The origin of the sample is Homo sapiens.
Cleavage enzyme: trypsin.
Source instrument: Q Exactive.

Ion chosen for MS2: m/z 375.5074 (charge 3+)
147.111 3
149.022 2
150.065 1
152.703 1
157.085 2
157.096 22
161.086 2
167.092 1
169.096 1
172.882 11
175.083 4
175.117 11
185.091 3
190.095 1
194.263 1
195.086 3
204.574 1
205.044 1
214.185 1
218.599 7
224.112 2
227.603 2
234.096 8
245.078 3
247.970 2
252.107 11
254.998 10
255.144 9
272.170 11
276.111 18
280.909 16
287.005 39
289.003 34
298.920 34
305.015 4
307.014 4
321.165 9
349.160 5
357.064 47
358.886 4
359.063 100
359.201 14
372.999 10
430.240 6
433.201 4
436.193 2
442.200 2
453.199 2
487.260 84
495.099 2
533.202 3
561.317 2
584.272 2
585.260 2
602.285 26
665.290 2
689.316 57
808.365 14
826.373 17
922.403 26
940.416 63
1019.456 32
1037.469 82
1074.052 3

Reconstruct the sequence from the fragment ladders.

The precursor appears at m/z 375.5074 with charge 3+; its neutral mass is 1123.500 Da.

In the y series, reading runs from the C-terminus and begins at water plus a proton (19.018):
y1 175.117: +156.099 = R
y2 272.170: +97.053 = P
y3 359.201: +87.031 = S
y4 430.240: +71.039 = A
y5 487.260: +57.020 = G
y6 602.285: +115.025 = D
y7 689.316: +87.031 = S
y8 826.373: +137.057 = H
y? 940.416: +114.043 = tentatively N, or G + G
y? 1037.469: +97.053 = P
Subtracting the last y ion from MH+: 87.04 = S

b-ion series, N-terminus onward, starting at 1.007 (a proton):
b2 185.091: +184.084 = perhaps P + S (order unknown)
b? 436.193: +251.102 = perhaps H + N (order unknown)

These singly charged ions give only part of the sequence: SP{114.043}HSDGASPR.

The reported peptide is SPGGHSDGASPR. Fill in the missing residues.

114.043 = GG (calculated 114.043)
Whole peptide: calculated 1123.501 Da, measured 1123.500.

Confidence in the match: 0.99
Peak assignments: 157.096: a2 | 167.092: int. GH-CO | 175.117: y1 | 185.091: b2 | 195.086: int. GH | 218.599: b5++ | 252.107: int. GGH | 255.144: y2-NH3 | 272.170: y2 | 349.160: int. PGGH | 359.201: y3 | 430.240: y4 | 436.193: b5 | 442.200: y9++ | 487.260: y5 | 584.272: y6-H2O | 585.260: y6-NH3 | 602.285: y6 | 689.316: y7 | 808.365: y8-H2O | 826.373: y8 | 922.403: y10-H2O | 940.416: y10 | 1019.456: y11-H2O | 1037.469: y11